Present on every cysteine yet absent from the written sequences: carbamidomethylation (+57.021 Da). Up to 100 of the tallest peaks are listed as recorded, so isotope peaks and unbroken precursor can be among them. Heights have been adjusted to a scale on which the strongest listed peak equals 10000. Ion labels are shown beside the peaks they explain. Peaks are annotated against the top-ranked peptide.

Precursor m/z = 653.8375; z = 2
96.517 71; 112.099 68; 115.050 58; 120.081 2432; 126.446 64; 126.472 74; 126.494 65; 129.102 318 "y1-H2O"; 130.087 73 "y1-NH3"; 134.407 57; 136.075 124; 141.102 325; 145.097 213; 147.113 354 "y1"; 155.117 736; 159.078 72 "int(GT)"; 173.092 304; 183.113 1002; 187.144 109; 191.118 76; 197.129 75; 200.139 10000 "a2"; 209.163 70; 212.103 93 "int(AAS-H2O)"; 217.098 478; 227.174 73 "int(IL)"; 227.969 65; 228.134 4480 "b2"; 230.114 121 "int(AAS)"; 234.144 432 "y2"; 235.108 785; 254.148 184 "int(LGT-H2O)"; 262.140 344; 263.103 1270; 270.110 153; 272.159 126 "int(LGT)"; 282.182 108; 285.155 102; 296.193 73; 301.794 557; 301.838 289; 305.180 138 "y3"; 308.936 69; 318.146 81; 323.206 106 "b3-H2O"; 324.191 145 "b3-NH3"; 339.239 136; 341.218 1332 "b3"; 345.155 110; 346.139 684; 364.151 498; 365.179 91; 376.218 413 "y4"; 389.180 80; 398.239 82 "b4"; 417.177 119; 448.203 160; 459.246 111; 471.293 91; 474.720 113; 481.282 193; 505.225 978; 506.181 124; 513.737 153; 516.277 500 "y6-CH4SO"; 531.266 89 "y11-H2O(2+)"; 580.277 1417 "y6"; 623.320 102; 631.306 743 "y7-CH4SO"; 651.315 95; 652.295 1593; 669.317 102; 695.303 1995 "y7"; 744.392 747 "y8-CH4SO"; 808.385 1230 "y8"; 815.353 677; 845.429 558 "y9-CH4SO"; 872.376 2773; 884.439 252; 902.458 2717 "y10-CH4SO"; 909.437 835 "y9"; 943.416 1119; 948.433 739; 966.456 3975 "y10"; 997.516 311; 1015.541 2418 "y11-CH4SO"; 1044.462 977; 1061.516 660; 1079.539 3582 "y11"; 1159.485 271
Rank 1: NILGTIDGM(ox)AASK
Probability: 99%
Not ruled out: none
Mods: oxidation on M9 | Formula: C54H95N15O20S | Calculated monoisotopic mass: 1305.6599 Da | Explained intensity: 63% | Bond coverage: 10 of 12 | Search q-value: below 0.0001 | Species: Sordaria macrospora | Precursor neutral mass: 1305.660 Da | Order not fixed by the main ion series: N1-I2, G8-M9
Probably co-isolated: FDTAGYFGGEDK, charge 2, m/z 653.78; its peaks: y2 = 262.140 | b2 = 263.103 | b3 = 364.151 | y4 = 448.203 | y5 = 505.225 | y6 = 652.295 | y7 = 815.353 | y8 = 872.376 | y9 = 943.416 | y10 = 1044.462 | y11 = 1159.485

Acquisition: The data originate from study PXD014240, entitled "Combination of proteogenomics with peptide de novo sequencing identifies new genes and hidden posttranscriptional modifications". The sample is from Sordaria macrospora. Proteins were digested with trypsin.